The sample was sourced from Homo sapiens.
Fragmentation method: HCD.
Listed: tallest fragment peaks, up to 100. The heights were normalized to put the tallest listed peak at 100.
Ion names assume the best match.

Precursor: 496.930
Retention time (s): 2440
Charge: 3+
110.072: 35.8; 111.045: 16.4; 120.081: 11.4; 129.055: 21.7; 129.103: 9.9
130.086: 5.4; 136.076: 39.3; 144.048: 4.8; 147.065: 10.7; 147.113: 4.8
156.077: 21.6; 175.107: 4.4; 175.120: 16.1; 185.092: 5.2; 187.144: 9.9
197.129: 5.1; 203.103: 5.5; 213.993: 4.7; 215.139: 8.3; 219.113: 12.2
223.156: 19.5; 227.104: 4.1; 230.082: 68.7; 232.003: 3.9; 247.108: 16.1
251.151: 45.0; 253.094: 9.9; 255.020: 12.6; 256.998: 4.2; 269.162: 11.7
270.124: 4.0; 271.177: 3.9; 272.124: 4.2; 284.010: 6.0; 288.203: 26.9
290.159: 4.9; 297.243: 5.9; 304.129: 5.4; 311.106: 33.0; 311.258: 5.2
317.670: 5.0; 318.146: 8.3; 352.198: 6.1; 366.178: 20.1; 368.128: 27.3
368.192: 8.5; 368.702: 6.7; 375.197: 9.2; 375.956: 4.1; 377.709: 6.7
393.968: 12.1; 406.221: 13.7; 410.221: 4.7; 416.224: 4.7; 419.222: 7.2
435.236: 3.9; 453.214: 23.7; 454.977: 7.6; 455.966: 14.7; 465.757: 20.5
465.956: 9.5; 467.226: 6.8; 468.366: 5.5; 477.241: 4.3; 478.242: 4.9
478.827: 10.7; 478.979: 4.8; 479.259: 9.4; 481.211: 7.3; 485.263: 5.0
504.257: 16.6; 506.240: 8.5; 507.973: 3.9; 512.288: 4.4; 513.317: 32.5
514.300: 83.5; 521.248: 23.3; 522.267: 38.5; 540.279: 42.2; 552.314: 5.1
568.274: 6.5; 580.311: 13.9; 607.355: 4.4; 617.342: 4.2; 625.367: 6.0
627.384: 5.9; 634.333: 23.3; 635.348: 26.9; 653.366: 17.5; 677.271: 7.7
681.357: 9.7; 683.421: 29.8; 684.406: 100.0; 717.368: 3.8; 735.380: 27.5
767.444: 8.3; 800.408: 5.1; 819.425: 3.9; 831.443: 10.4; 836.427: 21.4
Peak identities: 251.151: b2; 540.279: b5; 522.267: b5-H2O; 110.072: immonium H; 735.380: y6; 635.348: b6-H2O; 634.333: y5; 521.248: y4; 156.077: y1; 836.427: y7; 366.178: int. LN(deam)H; 223.156: a2; 653.366: b6; 406.221: y3; 269.162: y2; 368.192: y6^2+; 467.226: int. TLN(deam)H; 377.709: b7^2+; 368.702: b7-H2O^2+; 352.198: b3; 625.367: a6; 317.670: y5^2+; 512.288: a5; 435.236: b4-H2O; 717.368: y6-H2O
Ranking:
#1 HLTTSITTLN(deam)HLH, 90%
Mods: deamidation on N10
Share of listed intensity explained: 31%
Backbone bonds with an ion: 10 of 12
Protein: Vacuolar protein sorting-associated protein 53 homolog (VPS53, Q5VIR6)
Protein positions: 141-153
Species: Homo sapiens